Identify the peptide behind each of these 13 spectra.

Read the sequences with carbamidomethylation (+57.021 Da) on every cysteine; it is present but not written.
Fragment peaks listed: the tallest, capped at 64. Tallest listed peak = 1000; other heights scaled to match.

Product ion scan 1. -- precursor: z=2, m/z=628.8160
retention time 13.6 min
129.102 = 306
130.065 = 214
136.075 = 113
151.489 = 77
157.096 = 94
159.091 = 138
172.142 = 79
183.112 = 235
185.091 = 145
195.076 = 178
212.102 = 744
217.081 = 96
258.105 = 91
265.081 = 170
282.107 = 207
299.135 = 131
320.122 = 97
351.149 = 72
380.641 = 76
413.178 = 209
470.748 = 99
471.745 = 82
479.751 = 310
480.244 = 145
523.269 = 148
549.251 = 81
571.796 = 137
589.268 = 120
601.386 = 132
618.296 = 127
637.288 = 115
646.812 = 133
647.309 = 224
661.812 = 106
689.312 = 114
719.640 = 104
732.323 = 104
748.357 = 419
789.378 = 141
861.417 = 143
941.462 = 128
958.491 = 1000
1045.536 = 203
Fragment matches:
| m/z | ion |
|---|---|
| 647.309 | y6 |
| 748.357 | y7 +T |
| 958.491 | y9 +PL |
| 479.751 | y9 2+ |
| 1045.536 | y10 +S |
| 523.269 | y10 2+ |
| 571.796 | y11 2+ +P |
| 212.102 | b2 +NP |
| 299.135 | b3 +S |
| 129.102 | y1-H2O |
| 941.462 | y9-NH3 |
| 470.748 | y9-H2O 2+ |
| 195.076 | b2-NH3 |
| 282.107 | b3-NH3 |
| 157.096 | int PS-CO |
| 185.091 | int PS |
Candidate sequences:
  NPSPLTNNNSAK (confidence 0.90)
Elemental formula: C51H85N17O20

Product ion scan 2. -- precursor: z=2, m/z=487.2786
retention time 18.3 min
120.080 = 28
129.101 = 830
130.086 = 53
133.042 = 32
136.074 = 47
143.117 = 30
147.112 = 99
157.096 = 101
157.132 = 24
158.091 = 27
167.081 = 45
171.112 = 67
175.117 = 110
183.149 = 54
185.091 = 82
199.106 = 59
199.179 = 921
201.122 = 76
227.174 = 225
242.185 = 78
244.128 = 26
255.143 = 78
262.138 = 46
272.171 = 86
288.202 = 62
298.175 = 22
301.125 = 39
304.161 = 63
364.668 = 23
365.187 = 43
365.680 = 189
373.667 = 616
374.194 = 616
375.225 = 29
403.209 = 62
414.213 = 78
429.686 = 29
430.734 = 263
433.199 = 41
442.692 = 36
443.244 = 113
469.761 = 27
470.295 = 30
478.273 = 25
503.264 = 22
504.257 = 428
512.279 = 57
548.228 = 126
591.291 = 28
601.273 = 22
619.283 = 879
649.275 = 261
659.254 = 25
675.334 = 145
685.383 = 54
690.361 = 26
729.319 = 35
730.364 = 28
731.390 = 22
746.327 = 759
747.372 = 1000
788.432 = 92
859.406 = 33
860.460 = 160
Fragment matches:
| m/z | ion |
|---|---|
| 175.117 | y1 +R |
| 272.171 | y2 +P |
| 403.209 | y3 +M |
| 504.257 | y4 +T |
| 619.283 | y5 +D |
| 747.372 | y6 +K |
| 374.194 | y6 2+ |
| 860.460 | y7 +L |
| 430.734 | y7 2+ |
| 227.174 | b2 +LL |
| 470.295 | b4 +KD |
| 158.091 | y1-NH3 |
| 255.143 | y2-NH3 |
| 601.273 | y5-H2O |
| 365.187 | y6-H2O 2+ |
| 365.680 | y6-NH3 2+ |
| 199.179 | a2 |
| 478.273 | prec-H2O 2+ |
| 242.185 | int LK |
| 244.128 | int KD |
Candidate sequences:
  LLKDTMPR (confidence 0.99)
Elemental formula: C42H76N12O12S

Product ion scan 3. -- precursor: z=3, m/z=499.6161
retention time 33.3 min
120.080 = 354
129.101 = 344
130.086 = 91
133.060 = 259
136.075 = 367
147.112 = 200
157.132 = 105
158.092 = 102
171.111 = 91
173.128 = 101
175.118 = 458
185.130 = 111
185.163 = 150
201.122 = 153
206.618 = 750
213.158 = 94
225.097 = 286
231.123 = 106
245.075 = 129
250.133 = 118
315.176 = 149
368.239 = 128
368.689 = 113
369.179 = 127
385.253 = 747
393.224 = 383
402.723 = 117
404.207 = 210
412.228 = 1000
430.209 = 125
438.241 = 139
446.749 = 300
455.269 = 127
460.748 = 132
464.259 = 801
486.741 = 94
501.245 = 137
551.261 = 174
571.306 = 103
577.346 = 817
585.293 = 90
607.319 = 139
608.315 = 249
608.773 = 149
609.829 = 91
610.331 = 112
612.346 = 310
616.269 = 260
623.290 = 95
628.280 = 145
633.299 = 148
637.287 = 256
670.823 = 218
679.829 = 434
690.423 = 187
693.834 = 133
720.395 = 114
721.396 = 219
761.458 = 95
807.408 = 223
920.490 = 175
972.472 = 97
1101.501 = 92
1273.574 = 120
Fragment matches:
| m/z | ion |
|---|---|
| 175.118 | y1 +R |
| 393.224 | y3 +AF |
| 464.259 | y4 +A |
| 577.346 | y5 +L |
| 690.423 | y6 +I |
| 761.458 | y7 +A |
| 571.306 | y10 2+ +HQD |
| 368.689 | b6 2+ |
| 807.408 | b7 +A |
| 404.207 | b7 2+ |
| 920.490 | b8 +I |
| 460.748 | b8 2+ |
| 158.092 | y1-NH3 |
| 120.080 | immonium F |
Candidate sequences:
  LNKHQDAILAAFR (confidence 0.99)
Elemental formula: C67H109N21O18

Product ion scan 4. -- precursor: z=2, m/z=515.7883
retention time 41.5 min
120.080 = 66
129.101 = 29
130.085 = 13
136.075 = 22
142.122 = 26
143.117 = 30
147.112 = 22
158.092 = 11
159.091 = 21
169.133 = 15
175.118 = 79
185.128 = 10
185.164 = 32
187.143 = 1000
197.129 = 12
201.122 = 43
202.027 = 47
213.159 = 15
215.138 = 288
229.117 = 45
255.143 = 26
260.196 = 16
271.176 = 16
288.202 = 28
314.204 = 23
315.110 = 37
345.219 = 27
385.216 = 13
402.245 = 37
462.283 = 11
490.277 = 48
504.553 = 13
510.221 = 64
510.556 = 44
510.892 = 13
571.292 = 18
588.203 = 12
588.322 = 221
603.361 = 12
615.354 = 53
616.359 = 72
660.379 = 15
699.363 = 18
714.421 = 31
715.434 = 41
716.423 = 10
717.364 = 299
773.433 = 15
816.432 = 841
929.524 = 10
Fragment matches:
| m/z | ion |
|---|---|
| 175.118 | y1 +R |
| 288.202 | y2 +L |
| 402.245 | y3 +N |
| 588.322 | y4 +W |
| 717.364 | y5 +E |
| 816.432 | y6 +V |
| 929.524 | y7 +I |
| 215.138 | b2 +TI |
| 314.204 | b3 +V |
| 158.092 | y1-NH3 |
| 271.176 | y2-NH3 |
| 385.216 | y3-NH3 |
| 571.292 | y4-NH3 |
| 197.129 | b2-H2O |
| 187.143 | a2 |
| 185.164 | int IV-CO |
| 201.122 | int VE-CO |
| 213.159 | int IV |
| 229.117 | int VE |
| 159.091 | immonium W |
Candidate sequences:
  TIVEWNLR (confidence 0.99)
Elemental formula: C47H75N13O13

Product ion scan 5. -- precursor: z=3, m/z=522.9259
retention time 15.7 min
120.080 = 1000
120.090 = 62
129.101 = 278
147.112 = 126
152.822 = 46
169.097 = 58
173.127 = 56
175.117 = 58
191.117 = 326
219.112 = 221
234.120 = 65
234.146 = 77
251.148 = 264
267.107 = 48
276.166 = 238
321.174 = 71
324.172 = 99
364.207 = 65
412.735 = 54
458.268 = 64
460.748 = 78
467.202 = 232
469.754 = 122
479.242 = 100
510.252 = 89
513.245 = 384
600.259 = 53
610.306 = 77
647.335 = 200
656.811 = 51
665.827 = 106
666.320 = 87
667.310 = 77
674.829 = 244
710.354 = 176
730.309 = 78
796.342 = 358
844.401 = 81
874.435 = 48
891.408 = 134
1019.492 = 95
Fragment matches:
| m/z | ion |
|---|---|
| 147.112 | y1 +K |
| 234.146 | y2 +S |
| 321.174 | y3 +S |
| 479.242 | y5 +AS |
| 647.335 | y7 +PA |
| 324.172 | y7 2+ |
| 891.408 | y9 +DE |
| 1019.492 | y10 +K |
| 510.252 | y10 2+ |
| 610.306 | y12 2+ +TV |
| 674.829 | y13 2+ +E |
| 710.354 | y14 2+ +A |
| 219.112 | b2 +FA |
| 667.310 | b13 2+ |
| 129.101 | y1-H2O |
| 665.827 | y13-H2O 2+ |
| 666.320 | y13-NH3 2+ |
| 191.117 | a2 |
| 169.097 | int PA |
| 120.080 | immonium F |
Candidate sequences:
  FAETVKDEPAASSSK (confidence 0.99)
Elemental formula: C67H107N17O26

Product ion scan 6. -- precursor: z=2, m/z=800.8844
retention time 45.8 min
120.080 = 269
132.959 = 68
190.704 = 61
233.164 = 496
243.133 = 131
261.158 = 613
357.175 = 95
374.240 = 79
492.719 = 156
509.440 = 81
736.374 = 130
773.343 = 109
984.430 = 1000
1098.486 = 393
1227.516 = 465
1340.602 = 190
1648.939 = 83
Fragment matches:
| m/z | ion |
|---|---|
| 773.343 | y6 |
| 984.430 | y8 +PN |
| 492.719 | y8 2+ |
| 1098.486 | y9 +N |
| 1227.516 | y10 +E |
| 1340.602 | y11 +I |
| 261.158 | b2 +FL |
| 374.240 | b3 +I |
| 233.164 | a2 |
| 243.133 | int IE |
| 357.175 | int IEN |
| 120.080 | immonium F |
Candidate sequences:
  FLIENPNGCYFAR (confidence 0.90)
Elemental formula: C73H105N19O20S

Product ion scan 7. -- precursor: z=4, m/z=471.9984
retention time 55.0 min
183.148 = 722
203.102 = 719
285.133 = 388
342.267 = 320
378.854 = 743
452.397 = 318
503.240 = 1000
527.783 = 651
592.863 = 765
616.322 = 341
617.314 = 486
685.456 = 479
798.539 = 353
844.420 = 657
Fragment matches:
| m/z | ion |
|---|---|
| 617.314 | y5 |
| 844.420 | y7 +NL |
| 527.783 | y9 2+ +PL |
| 285.133 | b2 +HF |
| 503.240 | b4 +FA |
| 616.322 | b5 +I |
Candidate sequences:
  HFFAITNPLNLFHGEK (confidence 0.90)
Elemental formula: C90H129N23O22

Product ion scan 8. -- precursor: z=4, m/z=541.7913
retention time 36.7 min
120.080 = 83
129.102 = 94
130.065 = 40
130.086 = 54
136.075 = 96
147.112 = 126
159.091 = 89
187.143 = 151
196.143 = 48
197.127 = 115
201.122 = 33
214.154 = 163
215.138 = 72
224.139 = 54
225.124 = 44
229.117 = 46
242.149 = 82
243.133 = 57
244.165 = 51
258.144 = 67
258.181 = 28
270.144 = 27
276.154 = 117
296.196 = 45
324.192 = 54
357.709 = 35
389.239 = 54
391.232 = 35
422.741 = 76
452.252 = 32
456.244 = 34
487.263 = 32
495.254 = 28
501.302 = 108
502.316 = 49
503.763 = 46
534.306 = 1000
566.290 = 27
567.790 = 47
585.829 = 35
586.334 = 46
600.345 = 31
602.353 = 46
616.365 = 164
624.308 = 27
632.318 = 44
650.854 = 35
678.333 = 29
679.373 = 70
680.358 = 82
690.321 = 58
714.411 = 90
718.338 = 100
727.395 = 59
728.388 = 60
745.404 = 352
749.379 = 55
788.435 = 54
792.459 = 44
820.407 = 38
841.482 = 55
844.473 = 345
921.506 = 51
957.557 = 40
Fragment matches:
| m/z | ion |
|---|---|
| 147.112 | y1 +K |
| 501.302 | y4 +PEK |
| 602.353 | y5 +T |
| 788.435 | y6 +W |
| 276.154 | b5 2+ |
| 503.763 | b9 2+ |
| 567.790 | b10 2+ +Q |
| 632.318 | b11 2+ +E |
| 129.102 | y1-H2O |
| 130.086 | y1-NH3 |
| 258.181 | y2-NH3 |
| 242.149 | y4-H2O 2+ |
| 495.254 | b9-NH3 2+ |
| 680.358 | b12-NH3 2+ |
| 159.091 | immonium W |
Candidate sequences:
  KIDHGIDLNQELWTPEKK (confidence 0.90)
Elemental formula: C97H154N26O30

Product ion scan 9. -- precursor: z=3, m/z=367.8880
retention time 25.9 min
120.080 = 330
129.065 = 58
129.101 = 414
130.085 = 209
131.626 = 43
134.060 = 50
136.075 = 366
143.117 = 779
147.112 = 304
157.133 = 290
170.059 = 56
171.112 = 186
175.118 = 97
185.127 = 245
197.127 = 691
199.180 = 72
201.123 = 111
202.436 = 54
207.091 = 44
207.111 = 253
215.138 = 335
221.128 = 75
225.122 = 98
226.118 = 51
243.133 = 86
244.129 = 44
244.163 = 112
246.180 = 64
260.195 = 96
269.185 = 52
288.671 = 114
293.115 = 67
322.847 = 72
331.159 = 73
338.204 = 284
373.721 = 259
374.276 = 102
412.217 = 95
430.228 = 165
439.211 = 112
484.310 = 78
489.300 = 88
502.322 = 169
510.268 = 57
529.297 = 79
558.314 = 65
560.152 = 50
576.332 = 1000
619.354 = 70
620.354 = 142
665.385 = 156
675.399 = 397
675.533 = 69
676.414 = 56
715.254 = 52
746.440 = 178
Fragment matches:
| m/z | ion |
|---|---|
| 147.112 | y1 +K |
| 246.180 | y2 +V |
| 374.276 | y3 +K |
| 489.300 | y4 +D |
| 576.332 | y5 +S |
| 288.671 | y5 2+ |
| 675.399 | y6 +V |
| 338.204 | y6 2+ |
| 746.440 | y7 +A |
| 373.721 | y7 2+ |
| 243.133 | b2 +EL |
| 129.101 | y1-H2O |
| 130.085 | y1-NH3 |
| 225.122 | b2-H2O |
| 215.138 | a2 |
| 331.159 | int SDK |
| 430.228 | int VSDK |
Candidate sequences:
  ELLAVSDKVK (confidence 0.99)
Elemental formula: C49H88N12O16

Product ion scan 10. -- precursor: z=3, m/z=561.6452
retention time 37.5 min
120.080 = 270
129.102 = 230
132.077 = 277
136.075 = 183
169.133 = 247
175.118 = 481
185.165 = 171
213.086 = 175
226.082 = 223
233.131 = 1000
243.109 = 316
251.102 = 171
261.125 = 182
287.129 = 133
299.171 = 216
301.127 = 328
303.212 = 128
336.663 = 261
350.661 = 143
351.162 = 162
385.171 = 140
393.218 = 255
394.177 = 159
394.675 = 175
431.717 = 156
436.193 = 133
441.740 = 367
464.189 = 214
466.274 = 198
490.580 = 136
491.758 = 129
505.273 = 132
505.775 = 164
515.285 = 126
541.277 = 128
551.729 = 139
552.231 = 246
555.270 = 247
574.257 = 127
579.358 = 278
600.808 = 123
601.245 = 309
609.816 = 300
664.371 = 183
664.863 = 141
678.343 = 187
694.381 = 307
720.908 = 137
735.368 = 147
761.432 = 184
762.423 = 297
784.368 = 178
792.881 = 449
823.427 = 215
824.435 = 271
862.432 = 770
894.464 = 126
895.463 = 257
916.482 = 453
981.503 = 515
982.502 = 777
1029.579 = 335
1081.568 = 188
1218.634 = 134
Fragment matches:
| m/z | ion |
|---|---|
| 303.212 | y2 +RK |
| 916.482 | y8 |
| 1029.579 | y9 +I |
| 515.285 | y9 2+ |
| 664.371 | y12 2+ +NAL |
| 720.908 | y13 2+ +I |
| 243.109 | b2 +NQ |
| 541.277 | b5 +INA |
| 129.102 | y1-H2O |
| 226.082 | b2-NH3 |
Candidate sequences:
  NQINALISSDNPIRK (confidence 0.90)
Elemental formula: C71H123N23O24

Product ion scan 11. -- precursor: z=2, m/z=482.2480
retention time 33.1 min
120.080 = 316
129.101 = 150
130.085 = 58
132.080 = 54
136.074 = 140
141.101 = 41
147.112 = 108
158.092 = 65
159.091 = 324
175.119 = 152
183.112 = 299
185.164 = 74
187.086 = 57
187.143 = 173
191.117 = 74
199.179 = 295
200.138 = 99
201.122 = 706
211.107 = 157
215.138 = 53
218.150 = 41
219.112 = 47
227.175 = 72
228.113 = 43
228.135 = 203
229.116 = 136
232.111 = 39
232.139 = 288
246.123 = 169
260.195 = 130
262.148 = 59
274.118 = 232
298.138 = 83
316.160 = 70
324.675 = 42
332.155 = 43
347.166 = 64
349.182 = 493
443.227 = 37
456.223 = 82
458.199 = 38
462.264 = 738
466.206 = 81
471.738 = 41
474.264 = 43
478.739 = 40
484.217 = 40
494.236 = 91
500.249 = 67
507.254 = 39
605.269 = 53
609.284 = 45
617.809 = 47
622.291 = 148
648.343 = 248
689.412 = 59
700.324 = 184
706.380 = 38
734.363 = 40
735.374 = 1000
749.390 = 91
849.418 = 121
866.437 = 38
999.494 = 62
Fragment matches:
| m/z | ion |
|---|---|
| 175.119 | y1 +R |
| 262.148 | y2 +S |
| 349.182 | y3 +S |
| 462.264 | y4 +L |
| 648.343 | y5 +W |
| 324.675 | y5 2+ |
| 735.374 | y6 +S |
| 229.116 | b2 +EV |
| 158.092 | y1-NH3 |
| 332.155 | y3-NH3 |
| 316.160 | y5-NH3 2+ |
| 211.107 | b2-H2O |
| 298.138 | b3-H2O |
| 484.217 | b4-H2O |
| 201.122 | a2 |
| 246.123 | int SW-CO |
| 274.118 | int SW |
| 159.091 | immonium W |
Candidate sequences:
  EVSWLSSR (confidence 0.99)
Elemental formula: C42H66N12O14

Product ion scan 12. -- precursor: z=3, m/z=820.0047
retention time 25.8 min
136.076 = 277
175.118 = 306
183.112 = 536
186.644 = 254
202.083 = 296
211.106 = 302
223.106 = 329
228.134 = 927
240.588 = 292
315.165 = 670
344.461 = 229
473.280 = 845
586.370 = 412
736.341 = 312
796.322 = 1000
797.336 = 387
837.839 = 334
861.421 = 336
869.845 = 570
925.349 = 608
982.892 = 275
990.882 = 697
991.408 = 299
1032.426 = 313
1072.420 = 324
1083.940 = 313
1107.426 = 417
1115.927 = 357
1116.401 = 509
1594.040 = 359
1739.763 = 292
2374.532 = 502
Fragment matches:
| m/z | ion |
|---|---|
| 175.118 | y1 +R |
| 473.280 | y5 |
| 586.370 | y6 +I |
| 861.421 | y8 +CD |
| 796.322 | y14 2+ |
| 869.845 | y15 2+ +M(+15.99) |
| 990.882 | y17 2+ +NQ |
| 1072.420 | y18 2+ +Y |
| 1115.927 | y19 2+ +S |
| 228.134 | b2 +LN |
| 315.165 | b3 +S |
| 837.839 | y15-CH4SO 2+ |
| 925.349 | y16-NH3 2+ |
| 1083.940 | y19-CH4SO 2+ |
| 1107.426 | y19-NH3 2+ |
| 211.106 | b2-NH3 |
| 202.083 | int NS |
| 136.076 | immonium Y |
Candidate sequences:
  LNSYNQM(+15.99)GCESCHCDIGGALR (confidence 0.90)
Elemental formula: C96H152N32O36S4

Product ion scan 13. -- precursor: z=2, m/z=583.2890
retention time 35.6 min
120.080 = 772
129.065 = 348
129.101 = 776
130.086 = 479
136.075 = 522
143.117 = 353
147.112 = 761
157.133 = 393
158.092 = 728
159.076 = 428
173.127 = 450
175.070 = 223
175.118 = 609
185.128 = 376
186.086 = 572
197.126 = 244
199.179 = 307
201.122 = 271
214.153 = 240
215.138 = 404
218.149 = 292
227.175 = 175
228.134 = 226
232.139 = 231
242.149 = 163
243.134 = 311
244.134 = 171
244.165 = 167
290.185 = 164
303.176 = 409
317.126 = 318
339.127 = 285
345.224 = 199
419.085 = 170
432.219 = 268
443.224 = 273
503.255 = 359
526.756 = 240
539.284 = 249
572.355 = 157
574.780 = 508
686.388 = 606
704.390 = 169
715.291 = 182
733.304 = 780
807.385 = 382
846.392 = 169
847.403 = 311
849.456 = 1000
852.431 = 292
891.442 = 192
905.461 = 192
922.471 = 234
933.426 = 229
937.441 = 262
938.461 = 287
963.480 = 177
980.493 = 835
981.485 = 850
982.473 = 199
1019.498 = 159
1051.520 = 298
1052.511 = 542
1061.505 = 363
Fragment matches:
| m/z | ion |
|---|---|
| 175.118 | y1 +R |
| 232.139 | y2 +G |
| 345.224 | y3 +L |
| 572.355 | y5 +NI |
| 686.388 | y6 +N |
| 849.456 | y7 +Y |
| 980.493 | y8 +M |
| 1051.520 | y9 +A |
| 186.086 | b2 +NA |
| 317.126 | b3 +M |
| 158.092 | a2 |
| 574.780 | prec-NH3 2+ |
| 136.075 | immonium Y |
Candidate sequences:
  NAMYNNILGR (confidence 0.90)
Elemental formula: C49H80N16O15S

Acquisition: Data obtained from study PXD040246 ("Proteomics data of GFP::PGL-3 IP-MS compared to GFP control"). Species of origin: Caenorhabditis elegans. Sample details: material: embryos; treatment: heat stress (26 °C); extract: GFP-Trap immunoprecipitation. The proteins underwent trypsin digestion. The mass spectrometer used was Orbitrap Exploris 480, with HCD as the fragmentation method.